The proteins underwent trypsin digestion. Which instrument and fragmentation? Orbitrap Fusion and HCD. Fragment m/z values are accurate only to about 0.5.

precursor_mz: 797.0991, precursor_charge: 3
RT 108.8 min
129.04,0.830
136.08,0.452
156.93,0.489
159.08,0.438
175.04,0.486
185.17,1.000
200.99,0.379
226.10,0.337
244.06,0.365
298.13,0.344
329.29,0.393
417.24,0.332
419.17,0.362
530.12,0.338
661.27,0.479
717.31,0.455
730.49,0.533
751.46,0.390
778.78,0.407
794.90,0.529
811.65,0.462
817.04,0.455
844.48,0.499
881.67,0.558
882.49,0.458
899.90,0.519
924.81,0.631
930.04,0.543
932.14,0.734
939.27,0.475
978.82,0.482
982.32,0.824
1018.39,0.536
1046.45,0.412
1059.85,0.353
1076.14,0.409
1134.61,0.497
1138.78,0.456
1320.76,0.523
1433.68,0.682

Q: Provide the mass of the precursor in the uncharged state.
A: The m/z less the proton mass (1.00728), all multiplied by 3, is 2388.275 Da.

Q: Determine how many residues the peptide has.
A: Length: 21 residues.

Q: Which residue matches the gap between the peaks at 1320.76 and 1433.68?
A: The spacing of 112.92 matches leucine or isoleucine (L/I), whose residue mass is 113.08.

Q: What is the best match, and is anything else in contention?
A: LALESICLLLGESTTDWKQIR
Confidence in the match: 0.99
Other possibilities: none found

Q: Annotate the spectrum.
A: 159.08 -> Imm-W | 175.04 -> y1 | 185.17 -> b2 | 298.13 -> b3 | 661.27 -> y11 2+ | 717.31 -> y12 2+ | 730.49 -> y5 or b7 | 982.32 -> y17 2+ | 1046.45 -> y18 2+ | 1134.61 -> y9 | 1138.78 -> y20 2+ | 1320.76 -> y11 | 1433.68 -> y12

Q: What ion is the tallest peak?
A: Ion b2 is the peak at m/z 185.17: the first 2 residues (LA), charge 1+.